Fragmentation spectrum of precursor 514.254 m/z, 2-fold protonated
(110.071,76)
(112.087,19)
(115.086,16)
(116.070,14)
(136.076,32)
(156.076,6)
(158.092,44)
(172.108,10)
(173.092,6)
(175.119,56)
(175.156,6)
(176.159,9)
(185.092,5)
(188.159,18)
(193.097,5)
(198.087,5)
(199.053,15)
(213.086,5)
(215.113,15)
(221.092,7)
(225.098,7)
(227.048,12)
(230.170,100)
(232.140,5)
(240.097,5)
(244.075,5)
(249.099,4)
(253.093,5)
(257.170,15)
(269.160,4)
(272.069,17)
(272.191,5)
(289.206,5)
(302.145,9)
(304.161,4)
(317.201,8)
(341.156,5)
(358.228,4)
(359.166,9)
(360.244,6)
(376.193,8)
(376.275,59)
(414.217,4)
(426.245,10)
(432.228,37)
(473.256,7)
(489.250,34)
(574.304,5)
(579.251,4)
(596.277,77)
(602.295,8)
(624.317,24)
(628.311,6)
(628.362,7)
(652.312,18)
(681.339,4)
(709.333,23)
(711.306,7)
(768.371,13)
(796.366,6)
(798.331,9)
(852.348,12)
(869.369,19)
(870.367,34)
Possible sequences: {"(tmt)-DGSYGSGR": 0.90, "(tmt)-DSGYGSGR": 0.10}
Modifications: a TMT 6/10/11-plex tag on the N-terminus
Calculated mass: 1026.4933 Da
Bond coverage: 5 of 7
From protein: Serine/arginine-rich splicing factor 4 (SRSF4, Q08170)
Residues: 76-83
Residues whose order the peaks leave open: D1-S3
Peak annotations (top candidate):
y1	175.119
y2	232.140
y4	376.193
b3	489.250
b4	652.312
b5	709.333
b6	796.366
y1-NH3	158.092
y2-NH3	215.113
y3-NH3	302.145
y4-NH3	359.166
a1	317.201
a4	624.317
a5	681.339
a6	768.371
imm(R-NH3)	112.087
imm(Y)	136.076
tag ion	230.170

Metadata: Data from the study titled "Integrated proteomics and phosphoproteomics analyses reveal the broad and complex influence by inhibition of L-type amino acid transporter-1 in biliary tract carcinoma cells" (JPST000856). Sample: Homo sapiens. Sample conditions: strain: KKU-213; material: biliary tract cancer cells; extract: whole proteome. The protease used was trypsin. Instrument used: Q Exactive.